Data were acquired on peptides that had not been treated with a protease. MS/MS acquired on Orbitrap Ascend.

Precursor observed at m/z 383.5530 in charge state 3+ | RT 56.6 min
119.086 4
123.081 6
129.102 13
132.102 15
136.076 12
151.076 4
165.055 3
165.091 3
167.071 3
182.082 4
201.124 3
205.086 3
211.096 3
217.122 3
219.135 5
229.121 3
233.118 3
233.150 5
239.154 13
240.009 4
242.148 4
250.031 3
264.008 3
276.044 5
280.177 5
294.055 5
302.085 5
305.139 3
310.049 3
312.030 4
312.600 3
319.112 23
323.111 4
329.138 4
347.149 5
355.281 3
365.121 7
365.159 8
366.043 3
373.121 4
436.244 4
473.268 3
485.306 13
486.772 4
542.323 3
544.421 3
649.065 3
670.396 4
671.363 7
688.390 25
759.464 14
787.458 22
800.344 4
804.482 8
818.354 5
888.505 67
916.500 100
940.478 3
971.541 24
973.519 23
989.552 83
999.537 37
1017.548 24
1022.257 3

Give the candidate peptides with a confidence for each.
  RVFREVETL, very high, 99%

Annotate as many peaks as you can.
b7 (916.500); a8 (989.552); a7 (888.505); b8-H2O (999.537); b5 (688.390); b8 (1017.548); b6 (787.458); y1 (132.102); a6 (759.464); b2-NH3 (239.154); b5-NH3 (671.363); b4(2+) (280.177); y2 (233.150); b4-NH3 (542.323)

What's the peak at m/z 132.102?
The annotation at m/z 132.102 is y1, which stands for the last residue (L), charge 1+.

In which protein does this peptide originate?
MAP kinase-interacting serine/threonine-protein kinase 1 (MKNK1, Q9BUB5), residues 90 to 98.

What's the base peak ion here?
m/z 916.500 represents b7, namely the first 7 residues (RVFREVE), charge 1+.